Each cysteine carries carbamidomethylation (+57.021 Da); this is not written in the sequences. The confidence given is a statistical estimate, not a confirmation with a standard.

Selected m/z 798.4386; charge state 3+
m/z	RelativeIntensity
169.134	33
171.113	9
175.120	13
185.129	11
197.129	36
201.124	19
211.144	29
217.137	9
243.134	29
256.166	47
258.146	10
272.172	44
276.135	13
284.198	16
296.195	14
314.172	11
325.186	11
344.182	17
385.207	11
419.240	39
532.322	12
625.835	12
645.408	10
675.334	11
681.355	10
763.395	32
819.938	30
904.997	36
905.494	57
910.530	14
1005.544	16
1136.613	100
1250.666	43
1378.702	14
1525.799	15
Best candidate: AALETVGILFQNPEHQIIFPR (0.99)
Calculated monoisotopic mass: 2392.2903 Da
Matched intensity: 81%
Bond coverage: 14 of 20
Species: Paracoccus denitrificans
Stretches of unproven order: A1-L3, T5-V6, G7-I8, P13-E14, H15-Q16
Interpreted peaks: int(GI) (171.11); y1 (175.12); int(AL) (185.13); int(TV) (201.12); int(LE) (243.13); b3 (256.17); int(TVG) (258.15); y2 (272.17); int(FQ) (276.14); int(GIL) (284.20); int(ALE) (314.17); int(LET) (344.18); b4 (385.21); y3 (419.24); y4 (532.32); y10^2 (625.84); y5 (645.41); y11-NH3^2 (681.36); y12^2 (763.40); y13^2 (819.94); y15^2 (905.00); y15^2+i (905.49); y7 (910.53); y9 (1136.61); y10 (1250.67); y11 (1378.70); y12 (1525.80)

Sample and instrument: Sample: Paracoccus denitrificans PD1222. Experimental condition: strain: PD1222; material: cells; time: mid-exponential phase; extract: SDS lysate, tryptic peptides (SP3). The protein sample was treated with trypsin for digestion. Instrument: Q Exactive.